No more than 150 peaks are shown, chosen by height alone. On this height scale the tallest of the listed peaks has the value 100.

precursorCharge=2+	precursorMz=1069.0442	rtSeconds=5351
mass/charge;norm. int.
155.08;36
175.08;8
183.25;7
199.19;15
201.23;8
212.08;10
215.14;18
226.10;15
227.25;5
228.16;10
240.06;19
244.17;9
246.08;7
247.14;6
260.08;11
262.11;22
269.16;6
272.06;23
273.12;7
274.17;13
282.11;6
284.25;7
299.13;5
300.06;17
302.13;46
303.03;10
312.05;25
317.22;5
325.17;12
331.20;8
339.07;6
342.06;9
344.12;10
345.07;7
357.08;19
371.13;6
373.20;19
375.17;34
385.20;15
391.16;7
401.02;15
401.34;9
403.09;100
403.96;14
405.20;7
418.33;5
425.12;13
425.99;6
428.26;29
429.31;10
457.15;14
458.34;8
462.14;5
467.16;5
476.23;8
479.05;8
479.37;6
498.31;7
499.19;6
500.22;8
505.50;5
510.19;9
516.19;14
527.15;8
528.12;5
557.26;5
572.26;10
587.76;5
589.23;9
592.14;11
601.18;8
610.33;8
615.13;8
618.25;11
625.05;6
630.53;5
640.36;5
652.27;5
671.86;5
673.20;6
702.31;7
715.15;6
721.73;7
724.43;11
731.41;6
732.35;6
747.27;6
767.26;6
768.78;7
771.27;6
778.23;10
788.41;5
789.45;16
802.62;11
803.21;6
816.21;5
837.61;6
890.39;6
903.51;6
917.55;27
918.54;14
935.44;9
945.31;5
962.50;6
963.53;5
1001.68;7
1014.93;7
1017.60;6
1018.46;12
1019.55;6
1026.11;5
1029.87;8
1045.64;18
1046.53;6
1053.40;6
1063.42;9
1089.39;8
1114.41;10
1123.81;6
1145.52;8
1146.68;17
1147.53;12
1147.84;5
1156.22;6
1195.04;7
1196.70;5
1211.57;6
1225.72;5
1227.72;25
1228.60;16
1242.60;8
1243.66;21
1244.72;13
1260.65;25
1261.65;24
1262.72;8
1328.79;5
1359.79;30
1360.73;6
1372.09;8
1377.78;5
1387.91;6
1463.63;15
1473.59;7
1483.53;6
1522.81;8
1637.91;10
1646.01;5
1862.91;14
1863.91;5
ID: [Carbamyl]-DLLDDYVNTQGASLLTLSR
Confidence in the match: probable
Modified residues: carbamylation on the N-terminus
Mass error: +1.9 ppm
Observed mass: 2136.074 Da
Peak assignments: 175.08 -> y(1) | 244.17 -> a(2) or y(2)-H2O | 262.11 -> y(2) | 272.06 -> b(2) | 375.17 -> y(3) | 385.20 -> b(3) | 476.23 -> y(4) | 500.22 -> b(4) | 572.26 -> y(5)-NH3 | 589.23 -> y(5) | 615.13 -> b(5) | 702.31 -> y(6) | 778.23 -> b(6) | 789.45 -> y(7) | 917.55 -> y(9) | 918.54 -> y(9) isotope | 1045.64 -> y(10) | 1046.53 -> y(10) isotope | 1146.68 -> y(11) | 1147.53 -> y(11) isotope | 1242.60 -> y(12)-H2O | 1243.66 -> y(12)-NH3 | 1244.72 -> y(12)-NH3 isotope | 1260.65 -> y(12) | 1261.65 -> y(12) isotope | 1359.79 -> y(13) | 1360.73 -> y(13) isotope | 1522.81 -> y(14) | 1637.91 -> y(15)

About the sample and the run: enzyme=trypsin. These are HCD spectra. Fragments were measured at unit resolution, so match them within 0.5 m/z.